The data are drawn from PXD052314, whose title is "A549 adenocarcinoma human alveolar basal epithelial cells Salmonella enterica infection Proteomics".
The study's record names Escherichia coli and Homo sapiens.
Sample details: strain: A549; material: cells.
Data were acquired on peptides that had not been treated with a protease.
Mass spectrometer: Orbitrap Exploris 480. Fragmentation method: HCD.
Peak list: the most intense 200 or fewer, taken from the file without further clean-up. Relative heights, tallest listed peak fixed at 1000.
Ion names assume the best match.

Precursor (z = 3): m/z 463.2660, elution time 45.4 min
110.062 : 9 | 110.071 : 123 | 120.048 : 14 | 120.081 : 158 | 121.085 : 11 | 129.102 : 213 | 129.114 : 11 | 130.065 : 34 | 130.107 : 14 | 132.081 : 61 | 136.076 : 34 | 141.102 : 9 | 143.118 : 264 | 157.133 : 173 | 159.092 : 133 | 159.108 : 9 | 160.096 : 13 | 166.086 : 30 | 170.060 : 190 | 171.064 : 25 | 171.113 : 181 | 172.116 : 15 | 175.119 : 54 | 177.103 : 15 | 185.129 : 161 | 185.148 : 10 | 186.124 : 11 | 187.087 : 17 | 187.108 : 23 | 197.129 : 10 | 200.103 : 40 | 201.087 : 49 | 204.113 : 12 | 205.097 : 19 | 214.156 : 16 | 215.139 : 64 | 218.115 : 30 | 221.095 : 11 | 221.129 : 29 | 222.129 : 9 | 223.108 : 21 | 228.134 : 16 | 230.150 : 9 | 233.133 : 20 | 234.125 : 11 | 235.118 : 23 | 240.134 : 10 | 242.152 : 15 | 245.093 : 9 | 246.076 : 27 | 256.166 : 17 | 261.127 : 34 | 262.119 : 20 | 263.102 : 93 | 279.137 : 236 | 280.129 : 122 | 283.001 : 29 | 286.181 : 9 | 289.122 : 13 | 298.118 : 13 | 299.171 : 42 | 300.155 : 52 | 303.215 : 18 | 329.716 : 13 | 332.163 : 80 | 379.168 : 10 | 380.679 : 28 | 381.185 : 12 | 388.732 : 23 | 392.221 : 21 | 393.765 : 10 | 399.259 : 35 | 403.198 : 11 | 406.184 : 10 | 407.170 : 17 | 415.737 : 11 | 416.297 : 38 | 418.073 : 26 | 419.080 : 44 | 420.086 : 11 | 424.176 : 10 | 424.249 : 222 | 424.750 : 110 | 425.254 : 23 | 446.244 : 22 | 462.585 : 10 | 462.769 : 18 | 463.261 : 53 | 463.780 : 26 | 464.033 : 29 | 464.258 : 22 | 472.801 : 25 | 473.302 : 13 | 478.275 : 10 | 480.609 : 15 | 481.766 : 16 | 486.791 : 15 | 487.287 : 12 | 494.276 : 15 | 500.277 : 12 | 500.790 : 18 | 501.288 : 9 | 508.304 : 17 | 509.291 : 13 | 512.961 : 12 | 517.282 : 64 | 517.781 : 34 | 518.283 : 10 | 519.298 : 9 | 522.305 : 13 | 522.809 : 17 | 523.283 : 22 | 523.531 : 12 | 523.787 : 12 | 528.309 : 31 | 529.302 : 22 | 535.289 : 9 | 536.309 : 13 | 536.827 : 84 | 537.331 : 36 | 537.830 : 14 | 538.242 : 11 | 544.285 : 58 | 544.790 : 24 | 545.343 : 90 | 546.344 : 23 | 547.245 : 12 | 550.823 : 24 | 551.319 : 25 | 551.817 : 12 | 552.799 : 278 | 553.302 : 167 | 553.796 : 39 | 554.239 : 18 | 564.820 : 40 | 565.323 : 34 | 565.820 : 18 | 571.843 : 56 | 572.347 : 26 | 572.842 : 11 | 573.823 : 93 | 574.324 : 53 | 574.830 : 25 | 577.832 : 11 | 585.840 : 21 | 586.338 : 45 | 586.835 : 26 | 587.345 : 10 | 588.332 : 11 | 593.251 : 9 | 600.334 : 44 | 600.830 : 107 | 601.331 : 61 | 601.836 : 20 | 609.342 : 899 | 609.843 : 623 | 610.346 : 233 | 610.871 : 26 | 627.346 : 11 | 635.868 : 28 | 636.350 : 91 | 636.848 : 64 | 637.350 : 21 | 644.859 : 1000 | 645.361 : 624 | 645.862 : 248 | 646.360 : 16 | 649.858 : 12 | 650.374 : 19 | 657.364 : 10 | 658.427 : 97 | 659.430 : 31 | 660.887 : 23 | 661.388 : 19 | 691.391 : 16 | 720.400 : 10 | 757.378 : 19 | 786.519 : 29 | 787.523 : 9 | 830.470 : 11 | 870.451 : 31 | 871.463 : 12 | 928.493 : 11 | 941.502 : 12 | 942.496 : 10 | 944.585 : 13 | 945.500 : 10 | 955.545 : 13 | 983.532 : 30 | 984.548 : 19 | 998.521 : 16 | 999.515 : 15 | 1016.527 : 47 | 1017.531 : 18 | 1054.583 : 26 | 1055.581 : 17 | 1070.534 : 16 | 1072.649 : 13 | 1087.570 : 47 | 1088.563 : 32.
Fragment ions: 120.081 immonium F, 121.085 immonium F isotope, 129.114 immonium R, 143.118 a2, 157.133 int(AI-CO), 171.113 b2, 172.116 b2 isotope, 177.103 int(FG-CO), 185.129 int(AI), 200.103 y2-H2O, 201.087 y2-NH3, 205.097 int(FG), 214.156 int(IQ-CO), 218.115 y2, 242.152 int(IQ), 256.166 int(AIA), 299.171 int(GIQ), 415.737 y7-NH3^2+, 424.249 y7^2+, 424.750 y7^2+ isotope, 425.254 y7^2+ 2nd isotope, 446.244 int(FGIQ), 481.766 y8^2+, 500.790 b9^2+, 501.288 b9^2+ isotope, 517.282 y9^2+, 517.781 y9^2+ isotope, 518.283 y9^2+ 2nd isotope, 523.283 b6-H2O, 529.302 b10^2+, 535.289 y5, 544.285 y10-NH3^2+, 544.790 y10-NH3^2+ isotope, 552.799 y10^2+, 553.302 y10^2+ isotope, 585.840 b11^2+, 600.334 y11-H2O^2+, 600.830 y11-NH3^2+, 601.331 y11-NH3^2+ isotope, 601.836 y11-NH3^2+ 2nd isotope, 609.342 y11^2+, 609.843 y11^2+ isotope, 610.346 y11^2+ 2nd isotope, 636.350 y12-NH3^2+, 636.848 y12-NH3^2+ isotope, 637.350 y12-NH3^2+ 2nd isotope, 644.859 y12^2+, 645.361 y12^2+ isotope, 645.862 y12^2+ 2nd isotope, 646.360 y12^2+ 3rd isotope, 691.391 y6, 830.470 y7-NH3, 945.500 y8-NH3, 983.532 b9-NH3, 1016.527 y9-NH3, 1017.531 y9-NH3 isotope, 1087.570 y10-NH3
Best match: VAIAADRRFGIQA
How sure: 0.99
Other candidates: none
Mods: none | Explained intensity: 61% | Bond coverage: 11 of 12 | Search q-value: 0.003 | Source protein: Proteasome subunit beta type-3 (PSMB3, P49720) | Protein positions: 20-32 | Species: Homo sapiens | Measured neutral mass: 1386.776 Da | Residues whose order the peaks leave open: Q12-A13